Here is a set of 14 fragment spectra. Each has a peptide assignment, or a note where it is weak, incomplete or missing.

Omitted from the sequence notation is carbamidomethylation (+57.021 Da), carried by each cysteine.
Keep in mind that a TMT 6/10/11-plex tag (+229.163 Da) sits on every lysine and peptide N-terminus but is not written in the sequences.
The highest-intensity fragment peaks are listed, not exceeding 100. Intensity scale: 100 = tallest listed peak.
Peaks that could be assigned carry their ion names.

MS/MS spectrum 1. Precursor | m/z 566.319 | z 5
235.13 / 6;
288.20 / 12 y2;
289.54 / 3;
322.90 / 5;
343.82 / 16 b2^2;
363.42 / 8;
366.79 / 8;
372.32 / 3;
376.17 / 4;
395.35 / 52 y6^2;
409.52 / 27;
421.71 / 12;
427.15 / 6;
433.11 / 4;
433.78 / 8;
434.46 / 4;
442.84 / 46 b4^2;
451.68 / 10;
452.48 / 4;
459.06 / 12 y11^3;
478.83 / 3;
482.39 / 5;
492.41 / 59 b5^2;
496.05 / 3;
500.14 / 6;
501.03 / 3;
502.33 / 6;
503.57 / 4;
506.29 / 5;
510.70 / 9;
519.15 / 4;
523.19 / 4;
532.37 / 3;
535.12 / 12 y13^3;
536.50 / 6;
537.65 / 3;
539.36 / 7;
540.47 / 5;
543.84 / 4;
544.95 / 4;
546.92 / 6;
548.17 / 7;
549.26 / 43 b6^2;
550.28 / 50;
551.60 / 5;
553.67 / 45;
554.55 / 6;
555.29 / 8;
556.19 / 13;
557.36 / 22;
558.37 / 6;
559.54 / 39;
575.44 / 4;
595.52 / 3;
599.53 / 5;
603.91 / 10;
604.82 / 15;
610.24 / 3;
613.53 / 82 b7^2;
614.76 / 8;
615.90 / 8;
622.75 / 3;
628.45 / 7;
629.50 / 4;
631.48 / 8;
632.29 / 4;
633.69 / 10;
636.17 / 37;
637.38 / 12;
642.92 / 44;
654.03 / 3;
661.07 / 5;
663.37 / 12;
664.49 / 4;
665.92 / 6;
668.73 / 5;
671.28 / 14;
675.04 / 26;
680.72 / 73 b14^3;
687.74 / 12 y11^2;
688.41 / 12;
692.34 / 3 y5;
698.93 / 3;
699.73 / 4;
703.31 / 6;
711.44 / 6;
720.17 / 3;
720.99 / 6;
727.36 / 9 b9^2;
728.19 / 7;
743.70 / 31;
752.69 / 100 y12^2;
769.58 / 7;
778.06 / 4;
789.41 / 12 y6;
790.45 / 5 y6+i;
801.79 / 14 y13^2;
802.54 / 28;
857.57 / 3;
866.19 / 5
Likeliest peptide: VKPTVNQVETHPHLPQM(+15.99)ELR [confident]
Chemical formula: C119[13C]8H209N33[15N]2O35S
Calculated monoisotopic mass: 2826.5580 Da
Intensity explained: 42%
From protein: D-arabinose dehydrogenase [NAD(P)+] heavy chain (ARA1, P38115)
Order taken from the database: V1-K2, P3-T4, T10-L14, Q16-E18, L19-R20

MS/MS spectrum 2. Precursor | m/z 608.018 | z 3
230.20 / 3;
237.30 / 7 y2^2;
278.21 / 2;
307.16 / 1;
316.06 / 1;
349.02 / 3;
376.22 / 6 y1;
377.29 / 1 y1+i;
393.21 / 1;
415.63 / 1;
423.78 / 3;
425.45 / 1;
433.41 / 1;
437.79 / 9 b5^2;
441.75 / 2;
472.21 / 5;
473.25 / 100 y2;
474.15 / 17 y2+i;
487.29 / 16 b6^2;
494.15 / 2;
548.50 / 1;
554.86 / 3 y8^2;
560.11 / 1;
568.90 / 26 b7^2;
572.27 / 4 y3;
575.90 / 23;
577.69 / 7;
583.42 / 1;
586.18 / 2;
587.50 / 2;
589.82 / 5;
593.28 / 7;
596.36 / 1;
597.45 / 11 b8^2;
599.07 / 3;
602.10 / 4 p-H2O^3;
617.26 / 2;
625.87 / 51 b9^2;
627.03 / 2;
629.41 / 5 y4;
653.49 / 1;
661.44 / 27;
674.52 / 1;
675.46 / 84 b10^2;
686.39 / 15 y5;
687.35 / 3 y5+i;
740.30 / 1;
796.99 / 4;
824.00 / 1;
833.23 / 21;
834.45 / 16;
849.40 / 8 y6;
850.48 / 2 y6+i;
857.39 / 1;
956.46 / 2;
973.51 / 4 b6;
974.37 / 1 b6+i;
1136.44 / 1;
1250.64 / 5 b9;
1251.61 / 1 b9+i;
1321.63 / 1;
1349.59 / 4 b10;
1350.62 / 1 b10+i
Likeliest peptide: IRNTCVYGGVPK [confident]
Chemical formula: C75[13C]8H138N20[15N]2O21S
Calculated monoisotopic mass: 1821.0337 Da
Intensity explained: 71%
From protein: ATP-dependent RNA helicase DBP2 (DBP2, P24783)
Order taken from the database: I1-T4

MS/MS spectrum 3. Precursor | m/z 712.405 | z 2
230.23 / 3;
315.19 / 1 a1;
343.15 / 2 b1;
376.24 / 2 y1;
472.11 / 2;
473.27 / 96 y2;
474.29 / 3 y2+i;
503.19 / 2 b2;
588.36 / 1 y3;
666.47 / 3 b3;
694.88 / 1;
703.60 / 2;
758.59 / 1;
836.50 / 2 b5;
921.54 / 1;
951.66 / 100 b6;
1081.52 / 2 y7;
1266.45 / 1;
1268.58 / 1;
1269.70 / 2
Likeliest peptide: LCYGLDPK [confident]
Chemical formula: C59[13C]8H108N12[15N]2O17S
Calculated monoisotopic mass: 1422.7947 Da
Intensity explained: 94%
From protein: Ribonucleoside-diphosphate reductase large chain 1 (RNR1, P21524)
Order taken from the database: G4-L5

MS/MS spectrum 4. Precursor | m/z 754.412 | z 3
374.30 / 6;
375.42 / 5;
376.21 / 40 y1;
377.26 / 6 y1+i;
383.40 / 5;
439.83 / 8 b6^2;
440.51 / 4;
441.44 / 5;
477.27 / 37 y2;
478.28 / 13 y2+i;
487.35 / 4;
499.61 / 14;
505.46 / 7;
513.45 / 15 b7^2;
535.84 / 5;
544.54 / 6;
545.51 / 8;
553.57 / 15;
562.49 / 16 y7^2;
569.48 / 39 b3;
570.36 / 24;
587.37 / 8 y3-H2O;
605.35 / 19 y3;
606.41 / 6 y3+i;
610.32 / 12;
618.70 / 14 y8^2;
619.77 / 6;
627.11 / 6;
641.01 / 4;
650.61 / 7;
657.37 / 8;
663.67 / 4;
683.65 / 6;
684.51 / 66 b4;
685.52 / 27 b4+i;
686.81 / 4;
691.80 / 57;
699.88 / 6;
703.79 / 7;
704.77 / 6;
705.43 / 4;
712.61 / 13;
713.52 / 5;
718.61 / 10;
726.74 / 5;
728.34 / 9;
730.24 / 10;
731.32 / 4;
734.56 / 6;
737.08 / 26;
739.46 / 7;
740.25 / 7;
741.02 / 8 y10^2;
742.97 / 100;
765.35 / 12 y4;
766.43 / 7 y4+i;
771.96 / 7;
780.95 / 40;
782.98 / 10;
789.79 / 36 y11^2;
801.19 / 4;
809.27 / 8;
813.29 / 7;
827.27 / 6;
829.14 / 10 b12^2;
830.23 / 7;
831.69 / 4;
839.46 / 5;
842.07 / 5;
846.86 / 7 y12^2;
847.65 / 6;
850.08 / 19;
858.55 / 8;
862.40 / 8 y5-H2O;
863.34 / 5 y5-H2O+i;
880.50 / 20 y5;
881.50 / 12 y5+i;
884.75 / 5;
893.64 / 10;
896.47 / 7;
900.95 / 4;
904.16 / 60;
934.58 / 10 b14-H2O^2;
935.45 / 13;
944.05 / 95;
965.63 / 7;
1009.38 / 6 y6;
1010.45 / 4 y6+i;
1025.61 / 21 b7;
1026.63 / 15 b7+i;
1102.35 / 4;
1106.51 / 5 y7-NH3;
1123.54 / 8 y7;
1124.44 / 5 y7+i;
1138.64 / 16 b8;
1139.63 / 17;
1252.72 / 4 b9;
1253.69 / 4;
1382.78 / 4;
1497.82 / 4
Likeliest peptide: LLIDPPFLNEDCQTK [confident]
Chemical formula: C96[13C]8H167N21[15N]2O30S
Calculated monoisotopic mass: 2260.2179 Da
Intensity explained: 40%
From protein: Protein-lysine N-methyltransferase EFM5 (EFM5, P53200)
Order taken from the database: L1-I3

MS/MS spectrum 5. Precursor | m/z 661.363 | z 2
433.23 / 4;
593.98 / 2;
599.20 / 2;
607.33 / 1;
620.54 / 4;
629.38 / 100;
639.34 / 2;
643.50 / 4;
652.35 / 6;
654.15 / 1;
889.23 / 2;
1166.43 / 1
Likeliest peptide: unknown

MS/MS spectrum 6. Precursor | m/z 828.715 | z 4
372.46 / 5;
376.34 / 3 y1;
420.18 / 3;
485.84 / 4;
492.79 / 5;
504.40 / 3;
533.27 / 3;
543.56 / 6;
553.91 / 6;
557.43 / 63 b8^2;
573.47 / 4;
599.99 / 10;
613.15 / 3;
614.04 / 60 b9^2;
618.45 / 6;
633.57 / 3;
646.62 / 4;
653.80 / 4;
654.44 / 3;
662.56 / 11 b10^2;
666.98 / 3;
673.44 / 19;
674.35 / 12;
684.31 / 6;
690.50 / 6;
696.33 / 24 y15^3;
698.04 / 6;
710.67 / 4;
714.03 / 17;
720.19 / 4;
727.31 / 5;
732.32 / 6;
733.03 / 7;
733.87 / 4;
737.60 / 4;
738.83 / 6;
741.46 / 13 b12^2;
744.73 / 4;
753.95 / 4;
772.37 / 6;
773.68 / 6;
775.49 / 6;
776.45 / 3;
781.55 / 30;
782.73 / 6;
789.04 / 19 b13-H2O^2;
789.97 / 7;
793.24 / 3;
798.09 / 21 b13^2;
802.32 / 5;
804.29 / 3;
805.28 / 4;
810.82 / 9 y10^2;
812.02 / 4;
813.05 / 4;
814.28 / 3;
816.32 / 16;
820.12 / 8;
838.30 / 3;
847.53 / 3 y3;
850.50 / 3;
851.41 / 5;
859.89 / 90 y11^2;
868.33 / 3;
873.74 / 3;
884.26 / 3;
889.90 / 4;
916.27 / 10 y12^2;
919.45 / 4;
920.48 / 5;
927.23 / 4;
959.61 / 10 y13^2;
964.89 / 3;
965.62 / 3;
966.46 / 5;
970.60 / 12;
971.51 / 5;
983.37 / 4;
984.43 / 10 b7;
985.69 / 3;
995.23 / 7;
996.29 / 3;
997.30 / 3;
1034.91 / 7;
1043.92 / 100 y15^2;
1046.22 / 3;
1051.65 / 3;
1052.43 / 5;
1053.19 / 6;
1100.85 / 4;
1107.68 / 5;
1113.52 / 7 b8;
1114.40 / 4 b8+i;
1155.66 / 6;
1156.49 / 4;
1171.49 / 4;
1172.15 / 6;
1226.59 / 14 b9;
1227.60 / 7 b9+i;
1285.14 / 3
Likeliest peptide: QRNDLGAEIPASLPNSLAEVCNKK [confident]
Chemical formula: C134[13C]12H246N37[15N]3O44S
Calculated monoisotopic mass: 3310.8276 Da
Intensity explained: 52%
From protein: Actin cytoskeleton-regulatory complex protein END3 (END3, P39013)
Order taken from the database: Q1-A7, N15-C21, N22-K23

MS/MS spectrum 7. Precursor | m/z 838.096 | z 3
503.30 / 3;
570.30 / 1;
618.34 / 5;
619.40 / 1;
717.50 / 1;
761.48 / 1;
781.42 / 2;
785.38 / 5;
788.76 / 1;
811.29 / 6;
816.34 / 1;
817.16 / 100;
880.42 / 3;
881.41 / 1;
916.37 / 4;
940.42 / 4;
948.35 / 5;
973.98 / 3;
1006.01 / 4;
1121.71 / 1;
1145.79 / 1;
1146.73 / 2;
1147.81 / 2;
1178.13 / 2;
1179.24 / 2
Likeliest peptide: no peptide assigned

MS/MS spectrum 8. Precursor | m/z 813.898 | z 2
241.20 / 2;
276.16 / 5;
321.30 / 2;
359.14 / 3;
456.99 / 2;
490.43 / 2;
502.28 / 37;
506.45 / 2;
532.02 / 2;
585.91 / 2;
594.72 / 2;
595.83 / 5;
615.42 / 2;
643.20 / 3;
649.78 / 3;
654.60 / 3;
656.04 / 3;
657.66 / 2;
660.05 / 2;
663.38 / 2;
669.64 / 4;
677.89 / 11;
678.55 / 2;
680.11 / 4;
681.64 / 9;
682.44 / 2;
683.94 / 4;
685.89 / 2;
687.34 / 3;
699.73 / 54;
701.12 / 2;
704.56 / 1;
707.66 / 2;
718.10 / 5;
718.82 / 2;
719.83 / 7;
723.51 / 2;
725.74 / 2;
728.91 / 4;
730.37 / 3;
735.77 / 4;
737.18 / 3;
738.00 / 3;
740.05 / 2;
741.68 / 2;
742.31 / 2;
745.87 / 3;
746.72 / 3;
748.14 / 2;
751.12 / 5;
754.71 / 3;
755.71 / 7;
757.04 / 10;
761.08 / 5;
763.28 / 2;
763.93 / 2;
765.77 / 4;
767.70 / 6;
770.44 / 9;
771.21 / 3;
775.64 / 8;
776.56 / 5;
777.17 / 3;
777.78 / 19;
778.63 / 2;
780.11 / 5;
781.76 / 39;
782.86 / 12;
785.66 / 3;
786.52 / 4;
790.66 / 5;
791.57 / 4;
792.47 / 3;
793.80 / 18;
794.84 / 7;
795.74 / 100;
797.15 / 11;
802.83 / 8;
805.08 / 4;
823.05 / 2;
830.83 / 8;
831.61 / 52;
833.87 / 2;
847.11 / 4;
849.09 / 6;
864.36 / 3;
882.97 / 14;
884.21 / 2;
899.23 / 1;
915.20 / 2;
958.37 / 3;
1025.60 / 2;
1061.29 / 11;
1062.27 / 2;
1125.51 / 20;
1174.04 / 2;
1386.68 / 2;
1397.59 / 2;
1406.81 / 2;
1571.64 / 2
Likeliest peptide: unassigned

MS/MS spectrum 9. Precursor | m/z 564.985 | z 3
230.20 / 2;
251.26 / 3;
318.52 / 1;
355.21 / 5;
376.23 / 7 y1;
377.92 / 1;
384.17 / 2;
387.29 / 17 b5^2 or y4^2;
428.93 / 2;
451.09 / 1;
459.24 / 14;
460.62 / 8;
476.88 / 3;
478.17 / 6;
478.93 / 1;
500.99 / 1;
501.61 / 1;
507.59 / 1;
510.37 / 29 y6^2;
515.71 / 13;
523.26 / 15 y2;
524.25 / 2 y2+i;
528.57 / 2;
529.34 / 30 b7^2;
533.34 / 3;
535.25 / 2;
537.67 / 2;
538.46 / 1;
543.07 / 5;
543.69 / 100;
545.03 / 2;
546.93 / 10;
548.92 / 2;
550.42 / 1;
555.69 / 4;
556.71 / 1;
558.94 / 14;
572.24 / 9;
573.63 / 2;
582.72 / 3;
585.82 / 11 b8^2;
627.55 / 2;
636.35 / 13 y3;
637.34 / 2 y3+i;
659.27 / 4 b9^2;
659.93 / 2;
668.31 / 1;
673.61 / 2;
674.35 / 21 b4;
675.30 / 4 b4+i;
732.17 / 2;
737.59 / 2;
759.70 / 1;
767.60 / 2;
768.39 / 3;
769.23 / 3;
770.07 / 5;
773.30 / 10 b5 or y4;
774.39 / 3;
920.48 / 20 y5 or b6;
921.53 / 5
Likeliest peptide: SIEDVFHLM(+15.99)K [confident]
Chemical formula: C71[13C]8H127N15[15N]2O21S
Calculated monoisotopic mass: 1691.9322 Da
Intensity explained: 42%
From protein: Eukaryotic translation initiation factor 3 subunit A (RPG1, P38249)
Order taken from the database: S1-D4, V5-H7

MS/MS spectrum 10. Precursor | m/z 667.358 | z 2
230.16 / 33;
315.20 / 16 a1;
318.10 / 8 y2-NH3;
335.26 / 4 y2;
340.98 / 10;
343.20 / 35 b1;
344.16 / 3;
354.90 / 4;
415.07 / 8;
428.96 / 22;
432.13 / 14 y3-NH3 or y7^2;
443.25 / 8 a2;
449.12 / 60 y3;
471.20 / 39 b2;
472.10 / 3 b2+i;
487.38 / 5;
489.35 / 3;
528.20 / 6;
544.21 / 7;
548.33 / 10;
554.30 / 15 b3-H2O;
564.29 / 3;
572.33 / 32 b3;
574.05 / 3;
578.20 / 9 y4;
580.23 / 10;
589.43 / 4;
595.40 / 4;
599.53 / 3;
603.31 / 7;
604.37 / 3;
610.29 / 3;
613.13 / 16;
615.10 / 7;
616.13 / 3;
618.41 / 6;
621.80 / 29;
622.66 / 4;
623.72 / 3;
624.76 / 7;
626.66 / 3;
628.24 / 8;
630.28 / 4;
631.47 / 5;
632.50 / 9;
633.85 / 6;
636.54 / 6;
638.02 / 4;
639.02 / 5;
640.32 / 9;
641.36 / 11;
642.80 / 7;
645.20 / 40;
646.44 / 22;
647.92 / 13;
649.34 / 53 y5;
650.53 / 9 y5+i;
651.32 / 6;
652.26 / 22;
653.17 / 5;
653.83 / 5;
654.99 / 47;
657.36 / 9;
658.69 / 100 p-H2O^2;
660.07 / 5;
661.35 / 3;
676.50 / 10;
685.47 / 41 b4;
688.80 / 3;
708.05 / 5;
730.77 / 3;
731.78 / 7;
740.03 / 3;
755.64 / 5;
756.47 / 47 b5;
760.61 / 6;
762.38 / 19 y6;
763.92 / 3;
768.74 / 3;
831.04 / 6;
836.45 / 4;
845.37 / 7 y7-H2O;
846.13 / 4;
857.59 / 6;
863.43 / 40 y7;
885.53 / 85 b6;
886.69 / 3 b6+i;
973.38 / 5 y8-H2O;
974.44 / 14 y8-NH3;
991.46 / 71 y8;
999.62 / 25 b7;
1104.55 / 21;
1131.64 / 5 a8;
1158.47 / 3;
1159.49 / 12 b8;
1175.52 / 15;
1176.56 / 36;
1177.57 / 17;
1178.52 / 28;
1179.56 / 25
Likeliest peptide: LQTLAENCR [confident]
Chemical formula: C52[13C]4H97N16[15N]O18S
Calculated monoisotopic mass: 1332.7023 Da
Intensity explained: 53%
From protein: L-2-aminoadipate reductase (LYS2, P07702)
Order taken from the database: none

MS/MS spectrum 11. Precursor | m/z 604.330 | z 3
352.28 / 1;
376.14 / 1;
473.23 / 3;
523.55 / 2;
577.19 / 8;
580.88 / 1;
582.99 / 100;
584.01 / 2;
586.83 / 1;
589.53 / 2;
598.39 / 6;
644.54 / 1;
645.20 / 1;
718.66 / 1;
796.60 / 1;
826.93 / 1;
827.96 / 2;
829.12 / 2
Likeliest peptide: unknown

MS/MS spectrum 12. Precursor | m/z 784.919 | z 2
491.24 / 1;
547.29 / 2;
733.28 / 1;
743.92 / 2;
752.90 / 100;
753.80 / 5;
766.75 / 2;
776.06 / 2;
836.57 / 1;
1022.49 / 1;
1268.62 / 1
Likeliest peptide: unidentified

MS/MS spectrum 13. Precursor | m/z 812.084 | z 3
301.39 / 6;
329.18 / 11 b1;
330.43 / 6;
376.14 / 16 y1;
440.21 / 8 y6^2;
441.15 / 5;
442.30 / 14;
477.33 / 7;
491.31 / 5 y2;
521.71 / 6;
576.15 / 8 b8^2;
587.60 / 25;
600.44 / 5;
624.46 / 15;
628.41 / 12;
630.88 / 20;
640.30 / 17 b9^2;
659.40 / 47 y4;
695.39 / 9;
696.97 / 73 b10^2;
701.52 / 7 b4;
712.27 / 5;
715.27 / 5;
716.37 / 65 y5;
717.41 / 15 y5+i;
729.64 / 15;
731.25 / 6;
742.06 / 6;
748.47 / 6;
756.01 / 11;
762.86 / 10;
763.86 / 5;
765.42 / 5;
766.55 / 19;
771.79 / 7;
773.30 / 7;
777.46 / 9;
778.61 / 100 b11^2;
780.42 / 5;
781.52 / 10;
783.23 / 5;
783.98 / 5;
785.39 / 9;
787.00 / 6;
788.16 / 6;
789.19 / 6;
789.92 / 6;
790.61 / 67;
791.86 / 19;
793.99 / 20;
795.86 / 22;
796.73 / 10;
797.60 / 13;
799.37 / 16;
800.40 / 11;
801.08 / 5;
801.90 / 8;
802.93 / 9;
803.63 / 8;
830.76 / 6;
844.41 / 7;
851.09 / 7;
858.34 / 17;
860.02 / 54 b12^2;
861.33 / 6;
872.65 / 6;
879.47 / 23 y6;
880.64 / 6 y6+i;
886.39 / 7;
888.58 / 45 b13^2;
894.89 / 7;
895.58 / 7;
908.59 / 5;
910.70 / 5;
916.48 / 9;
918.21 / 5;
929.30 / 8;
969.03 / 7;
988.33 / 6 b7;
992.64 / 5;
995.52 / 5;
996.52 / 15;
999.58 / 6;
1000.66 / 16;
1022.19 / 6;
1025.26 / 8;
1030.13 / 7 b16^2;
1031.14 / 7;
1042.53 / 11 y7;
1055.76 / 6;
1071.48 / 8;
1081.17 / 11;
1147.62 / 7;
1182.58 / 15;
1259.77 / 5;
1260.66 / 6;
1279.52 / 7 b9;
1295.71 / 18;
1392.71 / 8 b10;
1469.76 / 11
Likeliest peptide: VCVLDDGYQIYYGPADK [confident]
Chemical formula: C105[13C]8H170N22[15N]2O33S
Calculated monoisotopic mass: 2433.2292 Da
Intensity explained: 41%
From protein: Pleiotropic ABC efflux transporter of multiple drugs (PDR5, P33302)
Order taken from the database: C2-L4, D5-G7, P14-A15

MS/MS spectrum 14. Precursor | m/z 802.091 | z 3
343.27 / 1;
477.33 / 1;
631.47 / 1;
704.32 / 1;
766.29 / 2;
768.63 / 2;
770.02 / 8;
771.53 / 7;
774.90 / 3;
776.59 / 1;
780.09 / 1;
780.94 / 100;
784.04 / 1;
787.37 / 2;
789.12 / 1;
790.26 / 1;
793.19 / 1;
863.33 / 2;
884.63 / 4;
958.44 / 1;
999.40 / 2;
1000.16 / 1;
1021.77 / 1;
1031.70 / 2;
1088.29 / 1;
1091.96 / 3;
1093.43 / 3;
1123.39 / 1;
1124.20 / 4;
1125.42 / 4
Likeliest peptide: unidentified

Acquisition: Source organism: Saccharomyces cerevisiae. The fragment scans are low resolution (about ±0.5 m/z).